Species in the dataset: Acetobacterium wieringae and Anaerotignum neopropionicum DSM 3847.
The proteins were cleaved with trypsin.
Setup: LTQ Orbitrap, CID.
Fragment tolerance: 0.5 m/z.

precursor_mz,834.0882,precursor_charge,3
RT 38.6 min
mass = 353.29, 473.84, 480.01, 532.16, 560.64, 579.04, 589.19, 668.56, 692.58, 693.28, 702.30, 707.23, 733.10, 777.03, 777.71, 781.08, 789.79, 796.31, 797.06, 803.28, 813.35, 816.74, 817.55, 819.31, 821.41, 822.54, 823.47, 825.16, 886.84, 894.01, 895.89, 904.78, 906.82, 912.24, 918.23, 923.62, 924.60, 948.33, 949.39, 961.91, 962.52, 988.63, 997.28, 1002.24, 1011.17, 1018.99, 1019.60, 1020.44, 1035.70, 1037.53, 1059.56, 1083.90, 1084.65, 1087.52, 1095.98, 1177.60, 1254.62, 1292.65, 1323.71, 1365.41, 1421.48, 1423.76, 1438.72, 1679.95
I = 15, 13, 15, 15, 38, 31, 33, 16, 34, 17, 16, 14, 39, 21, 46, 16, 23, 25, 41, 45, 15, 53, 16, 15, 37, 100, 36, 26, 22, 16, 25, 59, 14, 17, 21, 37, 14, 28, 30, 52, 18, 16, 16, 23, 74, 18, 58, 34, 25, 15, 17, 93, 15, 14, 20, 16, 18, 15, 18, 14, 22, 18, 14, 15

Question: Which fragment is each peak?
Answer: 480.01 is y_4, 579.04 is y_5 +V, 692.58 is y_6 +I, 821.41 is y_7 +E, 949.39 is y_8 +K, 589.19 is y_10^2+ +DL, 1292.65 is y_11 +D, 733.10 is y_13^2+ +TA, 789.79 is y_14^2+ +L, 1019.60 is y_18^2+, 1083.90 is y_19^2+ +K, 796.31 is y_21^3+ +GY, 693.28 is b_6, 1323.71 is b_12, 1438.72 is b_13 +D, 560.64 is b_15^3+ +LK, 1011.17 is b_18^2+ +EIV, 1095.98 is b_20^2+ +VA, 904.78 is y_16^2+ or b_16^2+, 961.91 is y_17^2+ or b_17^2+, 1177.60 is y_10 or b_21^2+

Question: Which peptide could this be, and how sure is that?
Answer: NGYKDDTELTADDLKEIVVAYK
Chance of being right: 99%

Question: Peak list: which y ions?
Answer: y4, y5, y6, y7, y8, y10, y11, y13, y14, y18, y19 and y21.